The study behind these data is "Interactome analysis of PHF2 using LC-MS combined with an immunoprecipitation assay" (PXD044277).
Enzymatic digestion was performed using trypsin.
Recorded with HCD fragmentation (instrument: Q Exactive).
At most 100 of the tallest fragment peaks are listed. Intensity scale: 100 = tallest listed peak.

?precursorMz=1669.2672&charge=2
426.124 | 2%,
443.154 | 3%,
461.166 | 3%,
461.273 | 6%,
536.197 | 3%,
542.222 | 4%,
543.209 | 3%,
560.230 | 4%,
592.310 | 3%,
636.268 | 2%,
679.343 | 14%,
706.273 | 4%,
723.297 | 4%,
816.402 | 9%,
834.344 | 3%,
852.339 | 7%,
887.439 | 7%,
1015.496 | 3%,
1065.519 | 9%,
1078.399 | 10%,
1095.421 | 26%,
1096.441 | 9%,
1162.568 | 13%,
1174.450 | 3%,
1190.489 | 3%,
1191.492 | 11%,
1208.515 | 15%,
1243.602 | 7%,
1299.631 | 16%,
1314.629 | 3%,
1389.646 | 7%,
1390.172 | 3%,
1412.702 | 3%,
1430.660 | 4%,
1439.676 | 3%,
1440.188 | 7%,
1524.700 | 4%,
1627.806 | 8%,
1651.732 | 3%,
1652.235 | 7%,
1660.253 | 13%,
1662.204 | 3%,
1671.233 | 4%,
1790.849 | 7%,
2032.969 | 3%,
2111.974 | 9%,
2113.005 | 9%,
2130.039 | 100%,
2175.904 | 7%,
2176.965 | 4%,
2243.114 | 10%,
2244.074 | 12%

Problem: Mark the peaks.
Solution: 443.154: b5-H2O, 461.166: b5, 461.273: y5, 536.197: internal-YENE, 542.222: b6-H2O, 543.209: b6-NH3, 560.230: b6, 592.310: y6, 679.343: y7, 706.273: b7-NH3, 723.297: b7, 816.402: y8, 852.339: b8, 887.439: y9, 1015.496: y10, 1065.519: y20^2+, 1078.399: b10-NH3, 1095.421: b10, 1162.568: y11, 1190.489: b11-H2O, 1191.492: b11-NH3, 1208.515: b11, 1243.602: y23^2+, 1299.631: y12, 1389.646: y25^2+, 1412.702: y13, 1430.660: y26-NH3^2+, 1627.806: y15, 1660.253: precursor-H2O^2+, 1790.849: y16, 2032.969: y19, 2111.974: y20-H2O, 2113.005: y20-NH3, 2130.039: y20, 2243.114: y21

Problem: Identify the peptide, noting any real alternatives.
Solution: SGNSDVYENEIPGGQYTNLHFQAHSMGLGSK 99%

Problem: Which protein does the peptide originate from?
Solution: Pyruvate carboxylase, mitochondrial (PC, P11498), residues 856 to 886.

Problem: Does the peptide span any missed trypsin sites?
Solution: Zero.